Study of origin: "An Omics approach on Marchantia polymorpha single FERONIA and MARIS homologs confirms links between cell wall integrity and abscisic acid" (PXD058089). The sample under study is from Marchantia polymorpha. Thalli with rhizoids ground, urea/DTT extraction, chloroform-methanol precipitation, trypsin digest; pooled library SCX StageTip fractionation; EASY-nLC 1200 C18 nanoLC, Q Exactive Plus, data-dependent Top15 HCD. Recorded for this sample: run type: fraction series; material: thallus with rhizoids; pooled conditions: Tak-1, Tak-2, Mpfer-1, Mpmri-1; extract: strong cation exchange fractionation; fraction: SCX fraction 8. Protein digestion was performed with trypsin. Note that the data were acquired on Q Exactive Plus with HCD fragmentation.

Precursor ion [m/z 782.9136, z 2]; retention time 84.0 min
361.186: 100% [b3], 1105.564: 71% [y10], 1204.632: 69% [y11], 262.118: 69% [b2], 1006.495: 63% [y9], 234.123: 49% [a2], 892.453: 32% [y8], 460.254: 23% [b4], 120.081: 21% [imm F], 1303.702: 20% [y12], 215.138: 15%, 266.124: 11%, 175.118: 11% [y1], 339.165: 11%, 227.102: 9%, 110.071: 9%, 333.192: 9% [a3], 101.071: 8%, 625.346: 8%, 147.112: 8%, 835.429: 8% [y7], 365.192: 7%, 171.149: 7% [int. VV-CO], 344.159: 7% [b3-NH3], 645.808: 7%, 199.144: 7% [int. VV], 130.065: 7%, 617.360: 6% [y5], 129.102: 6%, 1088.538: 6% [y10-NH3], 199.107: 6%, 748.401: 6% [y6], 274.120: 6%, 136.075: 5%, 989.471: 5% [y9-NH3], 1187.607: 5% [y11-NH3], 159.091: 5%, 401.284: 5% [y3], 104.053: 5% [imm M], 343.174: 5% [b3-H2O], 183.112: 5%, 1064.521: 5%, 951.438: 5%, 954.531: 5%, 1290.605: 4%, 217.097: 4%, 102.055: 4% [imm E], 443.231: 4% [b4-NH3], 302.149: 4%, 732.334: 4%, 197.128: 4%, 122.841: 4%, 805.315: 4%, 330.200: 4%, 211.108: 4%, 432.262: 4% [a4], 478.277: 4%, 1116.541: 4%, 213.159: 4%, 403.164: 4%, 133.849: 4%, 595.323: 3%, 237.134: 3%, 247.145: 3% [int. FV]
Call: NFVVVNGSMSELIR (confidence 99%)
Formula: C68H113N19O21S; Error: +3.0 ppm; Backbone bonds with an ion: 10 of 13; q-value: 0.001